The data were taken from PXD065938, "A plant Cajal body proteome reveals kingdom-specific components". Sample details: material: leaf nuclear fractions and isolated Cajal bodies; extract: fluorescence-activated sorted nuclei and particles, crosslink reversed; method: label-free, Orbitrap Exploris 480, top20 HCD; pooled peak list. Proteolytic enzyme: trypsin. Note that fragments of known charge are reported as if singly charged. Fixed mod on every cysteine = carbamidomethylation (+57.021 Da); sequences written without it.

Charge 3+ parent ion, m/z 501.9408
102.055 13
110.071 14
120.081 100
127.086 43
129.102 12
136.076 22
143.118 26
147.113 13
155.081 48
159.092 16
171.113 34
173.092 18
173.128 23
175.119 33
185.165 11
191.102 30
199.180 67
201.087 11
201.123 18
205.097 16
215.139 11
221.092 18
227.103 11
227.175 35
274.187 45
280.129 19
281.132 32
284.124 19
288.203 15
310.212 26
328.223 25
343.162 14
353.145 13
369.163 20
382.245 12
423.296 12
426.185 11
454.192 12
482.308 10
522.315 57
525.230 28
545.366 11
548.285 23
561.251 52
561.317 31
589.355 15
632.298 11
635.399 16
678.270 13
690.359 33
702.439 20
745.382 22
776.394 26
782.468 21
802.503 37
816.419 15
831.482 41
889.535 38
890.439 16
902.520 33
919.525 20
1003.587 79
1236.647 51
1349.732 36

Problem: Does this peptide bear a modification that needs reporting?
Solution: None to report.

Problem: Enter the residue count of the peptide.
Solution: Residue count: 13.

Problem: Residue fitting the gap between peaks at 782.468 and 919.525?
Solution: The distance between the peaks is 137.057, which fits the residue mass of histidine (H), 137.059.

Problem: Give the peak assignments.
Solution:
m/z 175.119: y1 +R
m/z 522.315: y4 +PIH
m/z 635.399: y5 +L
m/z 782.468: y6 +F
m/z 919.525: y7 +H
m/z 1236.647: y10 +TTD
m/z 1349.732: y11 +I
m/z 155.081: b2 +GP
m/z 127.086: a2
m/z 110.071: immonium H
m/z 120.081: immonium F

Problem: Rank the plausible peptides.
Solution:
1. GPITTDHFLPIHR, very high